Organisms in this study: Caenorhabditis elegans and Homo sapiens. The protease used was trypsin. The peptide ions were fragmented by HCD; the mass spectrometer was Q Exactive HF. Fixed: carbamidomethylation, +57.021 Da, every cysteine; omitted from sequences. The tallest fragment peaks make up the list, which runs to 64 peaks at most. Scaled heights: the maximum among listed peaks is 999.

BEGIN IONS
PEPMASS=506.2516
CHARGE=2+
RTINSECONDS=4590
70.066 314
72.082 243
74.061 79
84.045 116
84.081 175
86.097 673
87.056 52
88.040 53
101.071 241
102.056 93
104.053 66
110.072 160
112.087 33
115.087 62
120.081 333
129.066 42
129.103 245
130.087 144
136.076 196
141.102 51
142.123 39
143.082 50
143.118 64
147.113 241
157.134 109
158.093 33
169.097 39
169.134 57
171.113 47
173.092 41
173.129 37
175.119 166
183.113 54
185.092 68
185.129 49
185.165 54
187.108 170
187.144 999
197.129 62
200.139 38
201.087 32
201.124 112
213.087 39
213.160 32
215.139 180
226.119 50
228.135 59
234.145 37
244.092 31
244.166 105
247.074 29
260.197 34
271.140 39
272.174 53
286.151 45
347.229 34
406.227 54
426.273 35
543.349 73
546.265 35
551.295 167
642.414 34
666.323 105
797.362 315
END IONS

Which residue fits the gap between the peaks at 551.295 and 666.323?
Gap of 115.028 observed, consistent with residue mass 115.027 for aspartate (D).

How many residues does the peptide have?
The peptide is 8 residues long.

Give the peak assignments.
y1 at 175.119, y4 at 551.295, y5 at 666.323, y6 at 797.362, b2 at 215.139, y1-NH3 at 158.093, y2-NH3 at 286.151, b2-H2O at 197.129, a1 at 74.061, a2 at 187.144, internal-MD at 247.074, Q-NH3 immonium at 84.045, L/I immonium at 86.097, D immonium at 88.040, Q immonium at 101.071, M immonium at 104.053, R-NH3 immonium at 112.087, F immonium at 120.081

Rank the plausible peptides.
  TIMDTFQR: 0.98

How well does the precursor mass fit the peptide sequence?
Since the calculated m/z is 506.2500, the error works out to +3.1 ppm.

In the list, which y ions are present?
y1, y4, y5 and y6.

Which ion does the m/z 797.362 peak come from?
m/z 797.362 represents y6, namely the last 6 residues (MDTFQR), charge 1+.